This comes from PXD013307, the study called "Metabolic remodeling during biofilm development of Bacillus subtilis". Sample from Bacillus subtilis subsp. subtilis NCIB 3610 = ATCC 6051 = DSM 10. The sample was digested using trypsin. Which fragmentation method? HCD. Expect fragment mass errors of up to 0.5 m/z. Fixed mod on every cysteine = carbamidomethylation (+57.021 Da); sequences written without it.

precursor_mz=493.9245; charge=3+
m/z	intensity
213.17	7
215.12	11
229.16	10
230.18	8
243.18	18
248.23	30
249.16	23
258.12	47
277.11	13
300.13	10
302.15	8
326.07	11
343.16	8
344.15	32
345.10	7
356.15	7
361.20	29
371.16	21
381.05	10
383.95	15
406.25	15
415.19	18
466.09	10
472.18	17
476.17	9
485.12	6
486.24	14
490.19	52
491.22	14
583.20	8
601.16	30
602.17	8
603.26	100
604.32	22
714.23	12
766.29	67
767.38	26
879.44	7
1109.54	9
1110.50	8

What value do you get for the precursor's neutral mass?
Neutral mass: 1478.752 Da; formula: (m/z − 1.00728) × 3.

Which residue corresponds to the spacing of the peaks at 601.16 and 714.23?
The observed gap, 113.07, agrees with the residue mass of leucine or isoleucine (L/I), 113.08.

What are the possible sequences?
DAALDDLYLELTK (confidence 0.99)

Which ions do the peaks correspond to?
y2 248.23 | b3 258.12 | y5++ 302.15 | y3-NH3 344.15 | y3 361.20 | b4 371.16 | y6++ 383.95 | y4-H2O 472.18 | b5 486.24 | y4 490.19 | y4 M+1 491.22 | b6-H2O 583.20 | b6 601.16 | b6 M+1 602.17 | y5 603.26 | y5 M+1 604.32 | b7 714.23 | y6 766.29 | y6 M+1 767.38 | y7 879.44 | y9 1109.54 | y9 M+1 1110.50

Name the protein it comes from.
ABC-type transporter ATP-binding protein EcsA (ecsA, P55339), residues 229 to 241.

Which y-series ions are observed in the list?
y2, y3, y4, y5, y6, y7 and y9.